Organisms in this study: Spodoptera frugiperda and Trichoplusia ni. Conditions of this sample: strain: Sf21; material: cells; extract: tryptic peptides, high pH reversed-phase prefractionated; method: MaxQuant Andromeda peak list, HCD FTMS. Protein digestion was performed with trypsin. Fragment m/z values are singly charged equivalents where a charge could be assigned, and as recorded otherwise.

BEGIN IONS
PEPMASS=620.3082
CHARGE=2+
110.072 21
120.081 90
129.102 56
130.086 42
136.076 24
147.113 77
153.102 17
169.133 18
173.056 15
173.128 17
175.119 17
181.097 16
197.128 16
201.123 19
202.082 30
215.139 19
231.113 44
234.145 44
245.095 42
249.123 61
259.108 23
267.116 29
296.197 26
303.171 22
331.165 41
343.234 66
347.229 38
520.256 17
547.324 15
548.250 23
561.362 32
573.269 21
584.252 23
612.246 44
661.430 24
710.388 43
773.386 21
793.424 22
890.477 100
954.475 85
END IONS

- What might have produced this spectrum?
  DGIPM[+15.9949]YGFPVK (99%)

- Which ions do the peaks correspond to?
  120.081 immonium F, 129.102 y_1-18, 130.086 y_1-17, 136.076 immonium Y, 147.113 y_1, 173.056 b_2, 343.234 y_3, 547.324 y_5, 612.246 internal-PM[+15.9949]YGF, 710.388 y_6, 793.424 y_7-64, 890.477 y_8-64, 954.475 y_8

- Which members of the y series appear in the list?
  y1, y3, y5, y6 and y8.